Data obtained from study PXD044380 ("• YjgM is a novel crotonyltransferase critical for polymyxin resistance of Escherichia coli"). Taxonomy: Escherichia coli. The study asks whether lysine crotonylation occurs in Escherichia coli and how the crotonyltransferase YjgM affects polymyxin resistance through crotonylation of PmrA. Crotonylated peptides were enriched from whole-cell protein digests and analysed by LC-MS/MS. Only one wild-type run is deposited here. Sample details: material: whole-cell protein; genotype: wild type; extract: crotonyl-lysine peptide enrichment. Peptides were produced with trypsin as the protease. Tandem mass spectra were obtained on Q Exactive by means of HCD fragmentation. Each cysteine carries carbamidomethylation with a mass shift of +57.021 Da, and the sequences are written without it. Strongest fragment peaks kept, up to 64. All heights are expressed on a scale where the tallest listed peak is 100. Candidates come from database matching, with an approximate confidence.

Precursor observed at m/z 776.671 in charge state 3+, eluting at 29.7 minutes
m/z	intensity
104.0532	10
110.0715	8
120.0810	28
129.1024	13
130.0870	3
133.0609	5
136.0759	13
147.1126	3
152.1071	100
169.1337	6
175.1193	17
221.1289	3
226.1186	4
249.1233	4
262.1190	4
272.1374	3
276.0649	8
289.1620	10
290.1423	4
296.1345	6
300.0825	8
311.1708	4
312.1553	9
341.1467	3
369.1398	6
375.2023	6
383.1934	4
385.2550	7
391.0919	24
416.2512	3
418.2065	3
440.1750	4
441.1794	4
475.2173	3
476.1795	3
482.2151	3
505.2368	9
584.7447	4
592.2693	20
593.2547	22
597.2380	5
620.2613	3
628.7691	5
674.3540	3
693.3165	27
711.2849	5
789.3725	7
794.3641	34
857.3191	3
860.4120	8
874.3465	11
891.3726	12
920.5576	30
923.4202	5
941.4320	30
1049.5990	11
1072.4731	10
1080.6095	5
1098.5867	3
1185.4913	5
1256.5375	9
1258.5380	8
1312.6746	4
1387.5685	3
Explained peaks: [(794.3641, "y7"), (941.4320, "y8"), (120.0810, "imm(F)"), (693.3165, "y6"), (593.2547, "b9^2"), (592.2693, "y5"), (175.1193, "y1"), (136.0759, "imm(Y)"), (874.3465, "b7"), (289.1620, "y2"), (1072.4731, "y9"), (104.0532, "imm(M)"), (312.1553, "internal K(cr)D"), (505.2368, "y4"), (1256.5375, "b10"), (110.0715, "imm(H)"), (1258.5380, "y11"), (296.1345, "b3"), (711.2849, "b6"), (923.4202, "y8-H2O"), (628.7691, "b10^2"), (1185.4913, "b9"), (597.2380, "b5"), (584.7447, "b9-NH3^2"), (383.1934, "internal K(cr)DA"), (249.1233, "internal FT"), (475.2173, "internal YK(cr)D"), (482.2151, "b4"), (1387.5685, "b11"), (221.1289, "internal FT-CO"), (857.3191, "b7-NH3"), (620.2613, "b10-NH3^2"), (418.2065, "y3"), (272.1374, "y2-NH3")]
Potential peptides:
#1 TGHWDNYK(cr)DAMFTTSSENR: secure, 99%
Mods: crotonylation on K8
Formula: C100H142N28O35S
Monoisotopic mass: 2326.9913 Da
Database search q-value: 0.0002
Protein: Threonine--tRNA ligase (thrS, Q8XE27)
Position in protein: 307-325
Order not fixed by the main ion series: T1-H3